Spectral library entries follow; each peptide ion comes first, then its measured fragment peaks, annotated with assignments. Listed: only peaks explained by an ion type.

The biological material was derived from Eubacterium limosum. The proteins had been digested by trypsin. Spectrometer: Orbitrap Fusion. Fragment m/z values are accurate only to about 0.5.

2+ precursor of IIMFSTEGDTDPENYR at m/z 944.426
[678.44,999] = y5; [765.92,194] = y13^2; [831.24,244] = y14^2; [894.41,267] = y7; [935.42,731] = p-H2O^2; [994.30,183] = b9; [1066.43,724] = y9; [1210.48,557] = b11;
[1211.44,365] = b11 iso1; [1383.55,397] = y12; [1713.77,224] = b15
Assignment confidence: 0.99

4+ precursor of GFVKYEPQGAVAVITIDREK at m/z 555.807
[177.08,75] = a2; [205.09,89] = b2; [304.21,52] = b3; [475.32,223] = b8^2; [499.79,532] = y14^3; [522.96,58] = y9^2; [539.23,56] = b10^2; [572.57,116] = y10^2;
[608.01,105] = y11^2; [633.89,104] = y17-H2O^3; [636.50,853] = y12^2; [639.82,183] = y17^3; [672.94,999] = y18^3; [700.47,61] = y13^2; [724.36,201] = b6; [725.43,95] = b6 iso1;
[749.02,72] = y14^2
Assignment confidence: 0.99